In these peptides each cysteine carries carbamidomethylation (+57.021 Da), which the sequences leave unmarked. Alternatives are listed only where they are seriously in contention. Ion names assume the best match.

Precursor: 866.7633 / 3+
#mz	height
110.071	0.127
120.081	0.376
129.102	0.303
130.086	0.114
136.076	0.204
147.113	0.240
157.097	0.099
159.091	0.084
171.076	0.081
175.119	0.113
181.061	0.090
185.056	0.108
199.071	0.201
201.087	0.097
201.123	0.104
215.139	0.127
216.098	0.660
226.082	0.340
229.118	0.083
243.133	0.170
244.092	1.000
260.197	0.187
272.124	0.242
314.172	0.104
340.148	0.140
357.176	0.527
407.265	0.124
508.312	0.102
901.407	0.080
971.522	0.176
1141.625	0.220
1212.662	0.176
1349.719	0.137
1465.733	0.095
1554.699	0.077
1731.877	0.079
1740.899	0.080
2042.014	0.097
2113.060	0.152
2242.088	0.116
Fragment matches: y1 = 147.113, y2 = 260.197, y3 = 407.265, y4 = 508.312, y8 = 971.522, y10 = 1141.625, y11 = 1212.662, y12 = 1349.719, y15 = 1740.899, y18 = 2042.014, y19 = 2113.060, y20 = 2242.088, b2 = 244.092, b3 = 357.176, y1-18 = 129.102, y1-17 = 130.086, b2-18 = 226.082, b3-17 = 340.148, a2 = 216.098, int(EA) = 201.087, int(VT) = 201.123, int(EL-28) = 215.139, int(LD) = 229.118, int(EL) = 243.133, int(EAA) = 272.124, int(LEA) = 314.172, H immonium = 110.071, F immonium = 120.081, Y immonium = 136.076
Candidate: NELEAAETYLDHAAVTNFTTFIK - 0.99
PTMs: none
Theoretical neutral mass: 2597.2649 Da
Precursor mass error: +1.2 ppm
Backbone bonds with an ion: 13 of 22
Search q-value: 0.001
Observed mass: 2597.268 Da
Order not shown by the fragments: N1-E2, A6-T8, Y9-D11, A14-V15, T16-T19

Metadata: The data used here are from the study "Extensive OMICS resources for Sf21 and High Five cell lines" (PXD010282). Species in the dataset: Spodoptera frugiperda and Trichoplusia ni. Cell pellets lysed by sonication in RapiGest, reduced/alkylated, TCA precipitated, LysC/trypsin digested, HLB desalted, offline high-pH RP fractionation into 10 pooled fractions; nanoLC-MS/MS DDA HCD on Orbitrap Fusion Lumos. Sample conditions: strain: Sf21; material: cells; extract: tryptic peptides, high pH reversed-phase prefractionated; method: MaxQuant Andromeda peak list, HCD FTMS. The peptides come from proteins digested with trypsin. The peak lists were processed by MaxQuant, which moves fragments of known charge to their 1+ m/z.